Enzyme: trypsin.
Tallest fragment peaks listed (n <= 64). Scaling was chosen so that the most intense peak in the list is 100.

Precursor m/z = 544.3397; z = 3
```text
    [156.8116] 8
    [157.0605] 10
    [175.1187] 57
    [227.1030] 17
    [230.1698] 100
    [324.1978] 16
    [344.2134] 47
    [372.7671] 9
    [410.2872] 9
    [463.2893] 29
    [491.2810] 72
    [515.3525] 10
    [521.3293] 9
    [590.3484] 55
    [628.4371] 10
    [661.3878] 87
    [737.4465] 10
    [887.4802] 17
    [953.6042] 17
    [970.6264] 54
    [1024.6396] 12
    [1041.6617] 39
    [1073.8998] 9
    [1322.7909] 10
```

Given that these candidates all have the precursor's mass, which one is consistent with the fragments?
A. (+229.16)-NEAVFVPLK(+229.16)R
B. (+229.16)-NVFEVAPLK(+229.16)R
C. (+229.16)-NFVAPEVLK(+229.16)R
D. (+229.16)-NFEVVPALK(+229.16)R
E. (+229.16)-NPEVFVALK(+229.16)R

C.

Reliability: 99%
Ion assignments: 175.1187 y1, 227.1030 int. PE, 230.1698 cleaved tag, 344.2134 b1, 372.7671 y4++, 463.2893 a2, 491.2810 b2, 515.3525 y2-NH3, 521.3293 y7++, 590.3484 b3, 628.4371 y3-NH3, 661.3878 b4, 887.4802 b6, 953.6042 y6-NH3, 970.6264 y6, 1024.6396 y7-NH3, 1041.6617 y7